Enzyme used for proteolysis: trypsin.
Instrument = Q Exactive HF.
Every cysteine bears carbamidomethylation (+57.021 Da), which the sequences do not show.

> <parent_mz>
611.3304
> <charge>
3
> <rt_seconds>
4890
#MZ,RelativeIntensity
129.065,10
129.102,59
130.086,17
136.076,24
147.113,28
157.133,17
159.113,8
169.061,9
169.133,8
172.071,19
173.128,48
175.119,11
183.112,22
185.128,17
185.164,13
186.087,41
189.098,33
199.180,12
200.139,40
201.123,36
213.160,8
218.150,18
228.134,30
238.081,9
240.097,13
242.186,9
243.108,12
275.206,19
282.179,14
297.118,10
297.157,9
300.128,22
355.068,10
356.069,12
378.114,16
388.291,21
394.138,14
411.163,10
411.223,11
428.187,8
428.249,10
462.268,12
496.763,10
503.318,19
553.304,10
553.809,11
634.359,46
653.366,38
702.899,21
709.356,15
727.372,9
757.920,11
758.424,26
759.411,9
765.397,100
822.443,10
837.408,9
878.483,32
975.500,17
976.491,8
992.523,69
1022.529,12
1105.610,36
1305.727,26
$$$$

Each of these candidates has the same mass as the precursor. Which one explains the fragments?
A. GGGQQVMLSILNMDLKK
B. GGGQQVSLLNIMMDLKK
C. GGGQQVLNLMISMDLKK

B (GGGQQVSLLNIMMDLKK). Matched b and y ions: 11 for A, 18 for B and 11 for C.

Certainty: 0.99
Peak assignments: y1-H2O 129.102; y1-NH3 130.086; y1 147.113; b3 172.071; SL-CO internal 173.128; SL-H2O internal 183.112; GQ internal 186.087; QV-CO internal 200.139; SL internal 201.123; QV internal 228.134; LK internal 242.186; GGQ internal 243.108; y2 275.206; b4 300.128; MMD internal 378.114; y3 388.291; b5-NH3 411.163; b5 428.187; QVSL internal 428.249; y8++ 496.763; y4 503.318; y9++ 553.304; y9++ 13C 553.809; y5 634.359; y11++ 653.366; y12++ 702.899; b8-H2O 709.356; b8 727.372; y13-H2O++ 757.920; y13-NH3++ 758.424; y6 765.397; b9-H2O 822.443; y7 878.483; y8-NH3 975.500; y8 992.523; y9 1105.610; y11 1305.727